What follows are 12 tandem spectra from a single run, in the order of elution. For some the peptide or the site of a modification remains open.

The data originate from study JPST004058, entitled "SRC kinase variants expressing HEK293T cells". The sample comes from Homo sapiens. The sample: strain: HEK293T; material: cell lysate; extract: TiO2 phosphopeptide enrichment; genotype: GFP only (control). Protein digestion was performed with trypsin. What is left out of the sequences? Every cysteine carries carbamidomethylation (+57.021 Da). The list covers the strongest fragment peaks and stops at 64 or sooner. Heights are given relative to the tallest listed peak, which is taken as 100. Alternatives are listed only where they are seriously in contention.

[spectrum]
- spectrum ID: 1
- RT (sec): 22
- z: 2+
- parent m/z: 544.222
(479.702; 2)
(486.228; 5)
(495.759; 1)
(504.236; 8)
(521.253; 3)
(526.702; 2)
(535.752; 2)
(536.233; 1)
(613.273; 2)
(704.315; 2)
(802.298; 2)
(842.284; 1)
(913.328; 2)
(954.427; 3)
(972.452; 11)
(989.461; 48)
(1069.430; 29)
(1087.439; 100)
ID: ERNS(ph)SGMAR
How sure: 85%
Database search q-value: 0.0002
Marked peaks:
y8++	479.702
y5+	521.253
b6-H3PO4+	613.273
y7-H3PO4+	704.315
y7+	802.298
b7+	842.284
b8+	913.328
precursor+	1087.439

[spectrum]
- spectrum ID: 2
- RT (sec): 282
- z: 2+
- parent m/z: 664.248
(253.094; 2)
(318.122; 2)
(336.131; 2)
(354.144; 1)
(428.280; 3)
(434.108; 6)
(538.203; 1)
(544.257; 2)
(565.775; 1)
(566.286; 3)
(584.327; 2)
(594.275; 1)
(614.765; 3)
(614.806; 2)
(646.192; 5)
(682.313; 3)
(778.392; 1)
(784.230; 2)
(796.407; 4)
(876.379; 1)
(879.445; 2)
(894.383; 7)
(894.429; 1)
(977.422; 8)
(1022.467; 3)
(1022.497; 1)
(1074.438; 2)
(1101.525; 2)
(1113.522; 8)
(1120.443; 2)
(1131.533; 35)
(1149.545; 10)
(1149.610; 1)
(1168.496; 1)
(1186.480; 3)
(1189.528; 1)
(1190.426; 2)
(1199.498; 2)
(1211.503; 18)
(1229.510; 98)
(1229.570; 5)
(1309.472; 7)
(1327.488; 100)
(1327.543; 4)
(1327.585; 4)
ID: HDT(ph)PDSS(ph)PRR
How sure: 70%
Other contenders: HDT(ph)PDS(ph)SPRR 20%
Marked peaks (top candidate):
b2+	253.094
b6-H3PO4++	318.122
b3-H3PO4+	336.131
y3+	428.280
b3+	434.108
y8++	538.203
y5-H3PO4+	584.327
b5+	646.192
y5+	682.313
y7-H3PO4+	796.407
y7-H2O+	876.379
y7+	894.383
y8-H3PO4+	977.422
y9+	1190.426
precursor+	1327.488

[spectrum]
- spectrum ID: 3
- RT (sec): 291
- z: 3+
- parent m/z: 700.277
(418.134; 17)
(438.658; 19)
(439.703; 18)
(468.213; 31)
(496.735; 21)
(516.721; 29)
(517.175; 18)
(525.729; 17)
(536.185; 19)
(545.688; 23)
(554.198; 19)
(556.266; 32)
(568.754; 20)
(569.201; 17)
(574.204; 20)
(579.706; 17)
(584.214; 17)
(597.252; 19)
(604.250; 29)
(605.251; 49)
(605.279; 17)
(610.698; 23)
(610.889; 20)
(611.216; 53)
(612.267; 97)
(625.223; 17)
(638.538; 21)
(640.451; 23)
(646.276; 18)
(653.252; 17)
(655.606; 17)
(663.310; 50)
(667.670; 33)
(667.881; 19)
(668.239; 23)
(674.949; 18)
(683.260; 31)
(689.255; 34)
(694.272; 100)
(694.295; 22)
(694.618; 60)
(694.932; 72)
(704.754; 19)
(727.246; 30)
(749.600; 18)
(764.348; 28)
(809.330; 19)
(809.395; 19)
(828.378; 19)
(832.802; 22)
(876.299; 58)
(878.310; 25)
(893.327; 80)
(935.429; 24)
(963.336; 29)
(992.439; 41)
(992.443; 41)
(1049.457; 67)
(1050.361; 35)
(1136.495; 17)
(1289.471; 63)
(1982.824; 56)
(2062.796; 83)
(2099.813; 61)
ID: KM(ox)SGGST(ph)MSSGGGNTNNSNSK
How sure: 35%
Other contenders: KMSGGS(ph)TM(ox)SSGGGNTNNSNSK 25%; KMS(ph)GGSTM(ox)SSGGGNTNNSNSK 20%
Marked peaks (top candidate):
b8++	438.658
y8++	439.703
y9++	468.213
y11-NH3++	516.721
b10-NH3++	517.175
b11-NH3++	545.688
b11++	554.198
y12++	568.754
b12-NH3++	574.204
b13++	611.216
y13++	612.267
y6-NH3+	646.276
y6+	663.310
b14++	668.239
precursor-H2O+++	694.272
b7-H2O+	727.246
y7+	764.348
b17++	832.802
b8+	876.299
y9+	935.429
b9+	963.336
y10+	992.439
y11+	1049.457
b10+	1050.361
y12+	1136.495

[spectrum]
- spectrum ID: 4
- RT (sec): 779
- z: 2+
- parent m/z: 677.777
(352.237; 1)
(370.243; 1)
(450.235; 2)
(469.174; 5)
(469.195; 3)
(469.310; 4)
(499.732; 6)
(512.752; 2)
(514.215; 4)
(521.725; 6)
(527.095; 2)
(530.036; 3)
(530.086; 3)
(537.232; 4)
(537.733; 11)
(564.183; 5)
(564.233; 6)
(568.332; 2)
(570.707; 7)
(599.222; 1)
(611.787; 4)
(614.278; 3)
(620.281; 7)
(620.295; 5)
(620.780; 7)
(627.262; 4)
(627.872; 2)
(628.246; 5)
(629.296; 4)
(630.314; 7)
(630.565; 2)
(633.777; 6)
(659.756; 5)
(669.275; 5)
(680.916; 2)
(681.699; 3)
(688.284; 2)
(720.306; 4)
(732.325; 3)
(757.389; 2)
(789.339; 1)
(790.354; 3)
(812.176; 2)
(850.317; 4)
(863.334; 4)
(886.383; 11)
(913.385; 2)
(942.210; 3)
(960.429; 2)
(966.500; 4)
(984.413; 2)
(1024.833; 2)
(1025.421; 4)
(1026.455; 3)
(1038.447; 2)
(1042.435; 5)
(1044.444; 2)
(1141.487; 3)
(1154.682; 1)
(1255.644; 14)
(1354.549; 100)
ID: TISS(ph)PTSCEHR
How sure: 50%
Other contenders: TIS(ph)SPTSCEHR 35%
Marked peaks (top candidate):
b4+	469.174
y9-H3PO4++	521.725
y9++	570.707
y10++	627.262
precursor-NH3++	669.275
y5+	688.284
y6+	789.339
y7+	886.383
y9-H3PO4+	1042.435
precursor+	1354.549

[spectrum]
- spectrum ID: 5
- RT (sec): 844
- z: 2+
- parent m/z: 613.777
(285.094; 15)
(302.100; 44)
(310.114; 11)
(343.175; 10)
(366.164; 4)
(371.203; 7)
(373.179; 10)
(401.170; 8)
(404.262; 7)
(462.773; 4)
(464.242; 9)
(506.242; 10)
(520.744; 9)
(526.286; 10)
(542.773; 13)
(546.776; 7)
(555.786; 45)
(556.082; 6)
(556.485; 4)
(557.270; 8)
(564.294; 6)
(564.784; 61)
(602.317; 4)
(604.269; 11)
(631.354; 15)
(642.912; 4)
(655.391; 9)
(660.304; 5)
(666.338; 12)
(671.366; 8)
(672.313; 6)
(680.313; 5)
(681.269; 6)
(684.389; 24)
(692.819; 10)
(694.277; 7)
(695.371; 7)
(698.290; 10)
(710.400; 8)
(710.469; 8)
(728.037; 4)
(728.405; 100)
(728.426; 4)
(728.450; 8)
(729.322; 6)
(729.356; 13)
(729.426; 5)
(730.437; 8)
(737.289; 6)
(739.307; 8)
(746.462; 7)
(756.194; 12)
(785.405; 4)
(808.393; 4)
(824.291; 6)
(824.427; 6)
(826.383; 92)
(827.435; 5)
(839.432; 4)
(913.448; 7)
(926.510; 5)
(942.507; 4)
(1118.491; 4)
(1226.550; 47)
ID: DADVPGTS(ph)TRK
How sure: 80%
Other contenders: DADVPGT(ph)STRK 10%; DADVPGTST(ph)RK 5%
Marked peaks (top candidate):
b3+	302.100
b4+	401.170
y3+	404.262
y9++	520.744
precursor-H3PO4++	564.784
y6-H3PO4+	631.354
y5+	672.313
y7-H3PO4+	728.405
y6+	729.322
y7+	826.383
y9-H3PO4+	942.507
precursor+	1226.550

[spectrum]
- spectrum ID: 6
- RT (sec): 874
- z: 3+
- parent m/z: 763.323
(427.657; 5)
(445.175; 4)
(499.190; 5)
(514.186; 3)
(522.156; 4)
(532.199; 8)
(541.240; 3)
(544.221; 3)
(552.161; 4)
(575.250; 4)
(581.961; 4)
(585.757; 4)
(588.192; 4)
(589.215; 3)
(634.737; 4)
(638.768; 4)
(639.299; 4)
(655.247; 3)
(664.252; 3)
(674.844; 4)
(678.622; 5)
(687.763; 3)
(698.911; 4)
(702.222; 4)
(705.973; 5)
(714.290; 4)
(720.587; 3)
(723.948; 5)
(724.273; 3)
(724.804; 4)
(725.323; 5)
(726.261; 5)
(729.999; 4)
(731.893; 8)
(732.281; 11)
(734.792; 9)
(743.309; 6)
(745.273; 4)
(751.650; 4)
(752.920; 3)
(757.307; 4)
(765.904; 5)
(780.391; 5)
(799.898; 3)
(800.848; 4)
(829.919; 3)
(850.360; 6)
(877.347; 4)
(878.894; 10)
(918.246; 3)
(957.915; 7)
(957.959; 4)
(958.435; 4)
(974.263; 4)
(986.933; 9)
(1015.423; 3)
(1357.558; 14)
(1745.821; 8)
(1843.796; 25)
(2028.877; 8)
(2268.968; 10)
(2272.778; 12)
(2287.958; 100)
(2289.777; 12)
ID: DGSGGASGTLQPSSGGGSSNS(ph)RER
How sure: 40%
Other contenders: DGSGGASGTLQPSSGGGSS(ph)NSRER 15%; DGSGGASGTLQPSSGGGS(ph)SNSRER 15%; DGSGGASGTLQPSS(ph)GGGSSNSRER 10%
Marked peaks (top candidate):
b6+	445.175
b7-H2O+	514.186
b7+	532.199
b8+	589.215
y22+++	705.973
y5-NH3+	724.273
y14-NH3++	734.792
y14++	743.309
precursor-H2O+++	757.307
y16++	850.360
y17++	878.894
y19++	957.915
y13+	1357.558
y18-H3PO4+	1745.821
y18+	1843.796
y21+	2028.877
precursor+	2287.958

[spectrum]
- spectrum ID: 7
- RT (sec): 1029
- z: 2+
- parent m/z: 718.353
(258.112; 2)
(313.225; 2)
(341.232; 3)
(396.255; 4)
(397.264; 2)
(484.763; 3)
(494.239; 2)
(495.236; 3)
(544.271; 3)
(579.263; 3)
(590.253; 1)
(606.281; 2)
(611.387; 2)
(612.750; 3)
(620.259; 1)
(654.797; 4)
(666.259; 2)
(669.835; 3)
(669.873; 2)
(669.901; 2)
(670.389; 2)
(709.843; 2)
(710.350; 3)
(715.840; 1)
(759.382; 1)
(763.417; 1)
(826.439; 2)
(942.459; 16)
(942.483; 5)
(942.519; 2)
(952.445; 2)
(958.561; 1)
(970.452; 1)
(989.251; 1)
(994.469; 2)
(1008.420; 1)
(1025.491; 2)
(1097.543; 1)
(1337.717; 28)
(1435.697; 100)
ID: KLAT(ph)PPAAQESSR
How sure: 90%
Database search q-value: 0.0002
Marked peaks:
b3+	313.225
b4-H3PO4+	396.255
b4+	494.239
b10++	544.271
b11-NH3++	579.263
y5+	606.281
precursor-NH3++	709.843
precursor-NH3++ 13C	710.350
b7+	759.382
y9+	942.459
y10-H3PO4+	1025.491
precursor+	1435.697

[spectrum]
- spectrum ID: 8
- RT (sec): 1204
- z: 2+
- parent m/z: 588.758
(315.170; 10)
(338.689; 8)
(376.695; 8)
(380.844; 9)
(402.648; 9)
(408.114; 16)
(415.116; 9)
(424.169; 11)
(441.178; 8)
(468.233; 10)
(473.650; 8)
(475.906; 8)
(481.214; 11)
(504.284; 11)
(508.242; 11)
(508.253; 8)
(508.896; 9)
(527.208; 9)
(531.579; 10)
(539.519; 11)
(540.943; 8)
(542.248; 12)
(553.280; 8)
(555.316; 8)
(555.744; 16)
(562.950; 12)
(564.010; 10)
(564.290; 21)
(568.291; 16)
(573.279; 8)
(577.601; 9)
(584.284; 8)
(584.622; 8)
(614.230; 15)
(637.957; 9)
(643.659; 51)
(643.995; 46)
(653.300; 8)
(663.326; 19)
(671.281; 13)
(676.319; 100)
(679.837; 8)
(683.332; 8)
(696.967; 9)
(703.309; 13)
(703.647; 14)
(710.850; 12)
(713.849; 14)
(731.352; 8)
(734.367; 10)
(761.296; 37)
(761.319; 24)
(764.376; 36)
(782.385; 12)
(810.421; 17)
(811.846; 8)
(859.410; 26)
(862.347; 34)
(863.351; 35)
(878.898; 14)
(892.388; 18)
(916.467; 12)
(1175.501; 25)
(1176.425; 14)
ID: SGAVTFSS(ph)QGR
How sure: 80%
Other contenders: SGAVTFS(ph)SQGR 15%
Marked peaks (top candidate):
b4+	315.170
y8++	481.214
y4+	527.208
y5+	614.230
y6-H3PO4+	663.326
y6+	761.296
y7-H3PO4+	764.376
y7+	862.347
y7+ 13C	863.351

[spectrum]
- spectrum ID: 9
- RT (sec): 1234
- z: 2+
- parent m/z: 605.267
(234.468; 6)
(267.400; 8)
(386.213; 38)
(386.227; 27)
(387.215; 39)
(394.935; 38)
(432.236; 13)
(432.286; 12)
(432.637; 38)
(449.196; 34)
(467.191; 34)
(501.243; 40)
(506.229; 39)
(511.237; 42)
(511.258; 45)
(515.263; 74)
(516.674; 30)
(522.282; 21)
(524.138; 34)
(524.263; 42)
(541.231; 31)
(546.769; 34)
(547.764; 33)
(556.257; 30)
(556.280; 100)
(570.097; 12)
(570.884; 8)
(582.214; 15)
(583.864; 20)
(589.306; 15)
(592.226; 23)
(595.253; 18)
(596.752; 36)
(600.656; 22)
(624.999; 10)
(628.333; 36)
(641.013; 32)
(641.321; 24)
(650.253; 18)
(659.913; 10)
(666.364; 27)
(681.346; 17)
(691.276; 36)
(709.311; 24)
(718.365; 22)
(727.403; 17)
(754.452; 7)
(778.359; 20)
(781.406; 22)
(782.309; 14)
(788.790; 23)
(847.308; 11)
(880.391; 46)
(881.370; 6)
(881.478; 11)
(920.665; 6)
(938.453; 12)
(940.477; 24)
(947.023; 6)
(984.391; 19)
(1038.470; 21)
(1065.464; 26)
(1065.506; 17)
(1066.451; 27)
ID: GNSGS(ph)VLEGPGR
How sure: 65%
Other contenders: GNS(ph)GSVLEGPGR 20%
Marked peaks (top candidate):
y4+	386.213
y5+	515.263
precursor-H3PO4++	556.280
precursor-NH3++	596.752
y6+	628.333
y7+	727.403
y10-H3PO4+	940.477
y10+	1038.470

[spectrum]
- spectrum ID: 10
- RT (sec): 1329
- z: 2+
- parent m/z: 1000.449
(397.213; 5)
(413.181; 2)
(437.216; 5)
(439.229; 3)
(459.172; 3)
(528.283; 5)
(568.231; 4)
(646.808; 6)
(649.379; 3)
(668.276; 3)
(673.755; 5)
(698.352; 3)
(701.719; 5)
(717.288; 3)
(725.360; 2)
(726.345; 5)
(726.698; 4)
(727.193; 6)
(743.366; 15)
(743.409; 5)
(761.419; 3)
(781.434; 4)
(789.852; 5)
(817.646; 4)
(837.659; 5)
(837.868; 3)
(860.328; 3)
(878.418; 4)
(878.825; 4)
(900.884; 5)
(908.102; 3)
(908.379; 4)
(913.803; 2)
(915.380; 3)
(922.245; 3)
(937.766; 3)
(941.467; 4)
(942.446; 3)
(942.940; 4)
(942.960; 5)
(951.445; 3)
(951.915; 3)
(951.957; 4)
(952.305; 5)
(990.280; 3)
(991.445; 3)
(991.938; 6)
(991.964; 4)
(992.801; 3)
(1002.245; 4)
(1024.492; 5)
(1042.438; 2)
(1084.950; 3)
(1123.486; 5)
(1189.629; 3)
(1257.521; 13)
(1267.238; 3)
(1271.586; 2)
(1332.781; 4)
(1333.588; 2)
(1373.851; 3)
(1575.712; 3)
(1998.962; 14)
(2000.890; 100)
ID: LAGGQTSQPTT(ph)PLTS(ph)PQR
How sure: 75%
Other contenders: LAGGQTSQPTT(ph)PLT(ph)SPQR 10%
Marked peaks (top candidate):
b6+	528.283
y5+	668.276
b8-H2O+	725.360
b8-NH3+	726.345
b8+	743.366
y7+	878.418
y16++	908.379
b10+	941.467
precursor-H3PO4++	951.445
precursor-H2O++	991.445
precursor-NH3++	991.938
b11-H3PO4+	1024.492
y10+	1257.521

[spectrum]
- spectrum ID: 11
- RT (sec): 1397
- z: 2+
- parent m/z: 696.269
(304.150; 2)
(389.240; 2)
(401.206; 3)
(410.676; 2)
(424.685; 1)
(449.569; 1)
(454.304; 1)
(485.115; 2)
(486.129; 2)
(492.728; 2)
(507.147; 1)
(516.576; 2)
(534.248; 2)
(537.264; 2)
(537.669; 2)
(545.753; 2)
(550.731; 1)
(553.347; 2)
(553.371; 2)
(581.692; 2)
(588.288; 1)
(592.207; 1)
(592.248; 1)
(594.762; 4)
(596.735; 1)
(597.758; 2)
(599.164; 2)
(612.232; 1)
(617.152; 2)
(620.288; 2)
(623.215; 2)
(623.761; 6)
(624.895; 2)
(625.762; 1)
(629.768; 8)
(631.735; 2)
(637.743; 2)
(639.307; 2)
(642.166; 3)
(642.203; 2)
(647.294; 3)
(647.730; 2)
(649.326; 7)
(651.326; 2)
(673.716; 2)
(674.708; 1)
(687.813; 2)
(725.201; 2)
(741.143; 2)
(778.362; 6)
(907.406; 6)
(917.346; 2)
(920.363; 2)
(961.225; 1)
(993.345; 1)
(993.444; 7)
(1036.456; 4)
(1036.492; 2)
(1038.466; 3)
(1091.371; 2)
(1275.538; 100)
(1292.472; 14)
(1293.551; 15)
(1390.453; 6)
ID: S(ph)STEEEMEIEK
How sure: 50%
Other contenders: SS(ph)TEEEMEIEK 25%; SST(ph)EEEMEIEK 10%
Marked peaks (top candidate):
y3+	389.240
y5+	649.326
b6-H2O+	725.201
y6+	778.362
y7+	907.406
y8+	1036.456

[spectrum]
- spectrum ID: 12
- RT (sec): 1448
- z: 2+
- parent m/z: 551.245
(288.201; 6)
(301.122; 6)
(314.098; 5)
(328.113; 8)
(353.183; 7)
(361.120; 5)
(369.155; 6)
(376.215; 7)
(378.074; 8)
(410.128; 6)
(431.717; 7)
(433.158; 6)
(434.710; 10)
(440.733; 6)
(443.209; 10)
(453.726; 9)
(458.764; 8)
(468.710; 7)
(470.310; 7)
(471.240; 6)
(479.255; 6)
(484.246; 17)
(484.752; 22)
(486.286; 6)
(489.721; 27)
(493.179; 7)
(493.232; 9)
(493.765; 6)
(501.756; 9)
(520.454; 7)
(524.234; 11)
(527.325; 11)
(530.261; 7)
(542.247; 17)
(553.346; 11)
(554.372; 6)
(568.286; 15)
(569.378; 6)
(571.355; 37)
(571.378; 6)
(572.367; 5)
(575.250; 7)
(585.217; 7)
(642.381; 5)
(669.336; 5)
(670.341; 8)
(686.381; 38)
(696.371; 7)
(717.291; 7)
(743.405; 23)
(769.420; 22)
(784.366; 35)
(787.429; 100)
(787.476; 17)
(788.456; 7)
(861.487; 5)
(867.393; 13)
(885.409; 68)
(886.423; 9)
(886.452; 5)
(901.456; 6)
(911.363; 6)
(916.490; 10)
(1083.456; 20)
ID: SETDTS(ph)LIR
How sure: 99%
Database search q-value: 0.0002
Marked peaks:
y2+	288.201
b4+	433.158
y7++	443.209
y4-H3PO4+	470.310
precursor-H2O++	542.247
y4+	568.286
y5-H3PO4+	571.355
y5+	669.336
y6-H3PO4+	686.381
y6+	784.366
y7-H3PO4+	787.429
y7-H2O+	867.393
y7+	885.409